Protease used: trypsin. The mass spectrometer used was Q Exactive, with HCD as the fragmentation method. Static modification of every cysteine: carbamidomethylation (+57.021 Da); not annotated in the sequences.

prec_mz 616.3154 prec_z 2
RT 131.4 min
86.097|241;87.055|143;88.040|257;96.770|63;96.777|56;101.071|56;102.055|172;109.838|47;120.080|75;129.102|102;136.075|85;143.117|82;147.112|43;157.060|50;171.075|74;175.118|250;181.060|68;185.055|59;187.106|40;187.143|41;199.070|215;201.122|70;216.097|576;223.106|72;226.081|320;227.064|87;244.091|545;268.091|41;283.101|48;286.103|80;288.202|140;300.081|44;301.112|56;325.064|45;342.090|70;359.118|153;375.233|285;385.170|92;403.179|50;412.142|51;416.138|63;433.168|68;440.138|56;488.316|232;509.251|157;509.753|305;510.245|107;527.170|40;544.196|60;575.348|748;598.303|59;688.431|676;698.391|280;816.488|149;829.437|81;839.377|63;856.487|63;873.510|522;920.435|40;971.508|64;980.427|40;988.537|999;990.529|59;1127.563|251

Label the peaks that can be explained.
86.097 = Imm-L/I; 87.055 = a1; 88.040 = Imm-D; 101.071 = Imm-Q; 102.055 = Imm-E; 175.118 = y1; 187.106 = int(SV); 201.122 = int(LS); 216.097 = a2; 226.081 = b2-H2O; 227.064 = b2-NH3; 244.091 = b2; 301.112 = int(DGQ); 342.090 = b3-NH3; 359.118 = b3; 416.138 = b4; 527.170 = b5-NH3; 544.196 = b5; 575.348 = y5; 688.431 = y6; 816.488 = y7; 856.487 = y8-NH3; 873.510 = y8; 971.508 = y9-NH3; 988.537 = y9

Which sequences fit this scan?
  NEDGQLTLSVR, firm

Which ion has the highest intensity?
The ion observed at m/z 988.537 is y9. It represents the last 9 residues (DGQLTLSVR), charge 1+.

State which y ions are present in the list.
y1, y5, y6, y7, y8 and y9.

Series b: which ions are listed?
b2, b3, b4 and b5.